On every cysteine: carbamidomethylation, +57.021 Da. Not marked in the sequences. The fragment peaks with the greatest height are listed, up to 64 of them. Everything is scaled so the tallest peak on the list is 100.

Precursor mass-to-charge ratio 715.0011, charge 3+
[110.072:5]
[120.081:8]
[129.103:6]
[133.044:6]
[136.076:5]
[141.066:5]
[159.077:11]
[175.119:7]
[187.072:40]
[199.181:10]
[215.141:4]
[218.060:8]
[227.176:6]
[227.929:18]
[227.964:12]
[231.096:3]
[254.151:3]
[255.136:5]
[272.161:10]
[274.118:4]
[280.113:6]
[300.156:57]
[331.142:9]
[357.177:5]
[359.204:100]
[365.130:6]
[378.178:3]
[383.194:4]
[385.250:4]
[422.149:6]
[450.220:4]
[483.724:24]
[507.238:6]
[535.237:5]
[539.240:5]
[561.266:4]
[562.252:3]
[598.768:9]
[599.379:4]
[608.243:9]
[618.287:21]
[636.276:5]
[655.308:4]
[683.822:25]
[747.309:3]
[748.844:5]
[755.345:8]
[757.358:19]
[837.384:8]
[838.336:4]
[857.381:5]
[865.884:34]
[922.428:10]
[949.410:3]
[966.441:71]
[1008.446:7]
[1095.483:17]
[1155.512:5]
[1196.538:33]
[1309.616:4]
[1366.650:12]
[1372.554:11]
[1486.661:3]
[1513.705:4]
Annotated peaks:
175.119 y1 +R
359.204 y3 +PS
561.266 y5 +SD
618.287 y6 +G
755.345 y7 +H
378.178 y7^2
966.441 y9 +PN
483.724 y9^2
1095.483 y10 +E
1196.538 y11 +T
598.768 y11^2
1309.616 y12 +L
655.308 y12^2
1366.650 y13 +G
683.822 y13^2
1513.705 y14 +F
757.358 y14^2
865.884 y16^2 +GC
922.428 y17^2 +L
187.072 b2 +GE
300.156 b3 +L
949.410 y9-17
539.240 y10-18^2
748.844 y14-17^2
159.077 a2
272.161 a3
199.181 internal-LL-28
215.141 internal-LT
218.060 internal-GC
227.176 internal-LL
231.096 internal-TE
331.142 internal-LGC
365.130 internal-GCF
422.149 internal-GCFG
608.243 internal-PNHGSD
110.072 imm(H)
120.081 imm(F)
133.044 imm(C(cam))
Peptide: GELLGCFGLTEPNHGSDPSR [0.99]
Chemical formula: C90H139N27O32S
Calculated monoisotopic mass: 2141.9800 Da
Matched intensity: 81%
Cleavages seen: 14 of 19
Observed mass: 2141.981 Da

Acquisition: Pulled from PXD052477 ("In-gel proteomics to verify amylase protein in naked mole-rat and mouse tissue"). Organisms in this study: Mus musculus and Heterocephalus glaber. Sample details: extract: in-gel tryptic digest. The digesting enzyme was trypsin. Precursors were fragmented using HCD; instrument: Orbitrap Exploris 480.